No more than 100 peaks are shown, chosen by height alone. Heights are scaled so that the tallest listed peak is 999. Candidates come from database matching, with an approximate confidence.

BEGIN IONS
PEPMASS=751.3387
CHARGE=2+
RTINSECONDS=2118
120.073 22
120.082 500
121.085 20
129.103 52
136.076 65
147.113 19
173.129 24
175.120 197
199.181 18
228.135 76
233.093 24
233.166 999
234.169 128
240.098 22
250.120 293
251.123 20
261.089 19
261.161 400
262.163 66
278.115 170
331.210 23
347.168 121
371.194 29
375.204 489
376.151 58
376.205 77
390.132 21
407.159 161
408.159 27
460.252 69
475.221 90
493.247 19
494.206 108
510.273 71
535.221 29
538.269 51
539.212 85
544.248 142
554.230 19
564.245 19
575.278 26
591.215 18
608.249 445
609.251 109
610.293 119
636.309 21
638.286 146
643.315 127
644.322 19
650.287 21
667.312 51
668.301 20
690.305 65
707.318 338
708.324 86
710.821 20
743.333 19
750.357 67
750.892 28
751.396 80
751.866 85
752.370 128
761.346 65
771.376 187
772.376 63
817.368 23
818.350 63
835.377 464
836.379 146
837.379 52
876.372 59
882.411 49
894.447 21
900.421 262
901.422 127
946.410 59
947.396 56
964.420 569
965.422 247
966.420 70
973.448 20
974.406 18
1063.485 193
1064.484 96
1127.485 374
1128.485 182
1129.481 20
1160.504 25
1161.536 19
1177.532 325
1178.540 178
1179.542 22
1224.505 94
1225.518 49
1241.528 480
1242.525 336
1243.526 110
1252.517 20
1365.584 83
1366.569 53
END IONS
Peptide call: FINYEQVNM(+15.99)GDR [firm]
Modified residues: oxidation on M9 | Formula: C64H96N18O22S | Error: -2.6 ppm | Explained intensity: 85% | Protein: Leucine carboxyl methyltransferase 1 (LCMT1, Q9UIC8) | Position in protein: 225-236 | Organism: Homo sapiens | Measured neutral mass: 1500.663 Da | Residues the ladder does not order: F1-I2, G10-D11
Annotation: y1 +R at 175.120; y3 +GD at 347.168; y4 +M(+15.99) at 494.206; y5 +N at 608.249; y6 +V at 707.318; y7 +Q at 835.377; y8 +E at 964.420; y9 +Y at 1127.485; y9++ at 564.245; y10 +N at 1241.528; b2 +FI at 261.161; b3 +N at 375.204; b4 +Y at 538.269; b5 +E at 667.312; b7 +QV at 894.447; y5-CH4SO at 544.248; y6-CH4SO at 643.315; y7-CH4SO at 771.376; y7-H2O at 817.368; y7-NH3 at 818.350; y8-CH4SO at 900.421; y8-H2O at 946.410; y8-NH3 at 947.396; y9-CH4SO at 1063.485; y10-CH4SO at 1177.532; y10-NH3 at 1224.505; b5-NH3 at 650.287; a2 at 233.166; a4 at 510.273; int. IN at 228.135; int. NY-CO at 250.120; int. NY at 278.115; int. NYE at 407.159; int. NYEQ at 535.221; imm F at 120.082; imm Y at 136.076; imm F isotope at 121.085; a2 isotope at 234.169; int. NY-CO isotope at 251.123; b2 isotope at 262.163; b3 isotope at 376.205; int. NYE isotope at 408.159; y5 isotope at 609.251; y6-CH4SO isotope at 644.322; y6 isotope at 708.324; y7-CH4SO isotope at 772.376; y7 isotope at 836.379; y7 2nd isotope at 837.379; y8-CH4SO isotope at 901.422; y8 isotope at 965.422; y8 2nd isotope at 966.420; y9-CH4SO isotope at 1064.484; y9 isotope at 1128.485; y9 2nd isotope at 1129.481; y10-CH4SO isotope at 1178.540; y10-CH4SO 2nd isotope at 1179.542; y10-NH3 isotope at 1225.518; y10 isotope at 1242.525; y10 2nd isotope at 1243.526

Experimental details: In terms of species, the sample is from Homo sapiens. MS2 fragmentation method: HCD.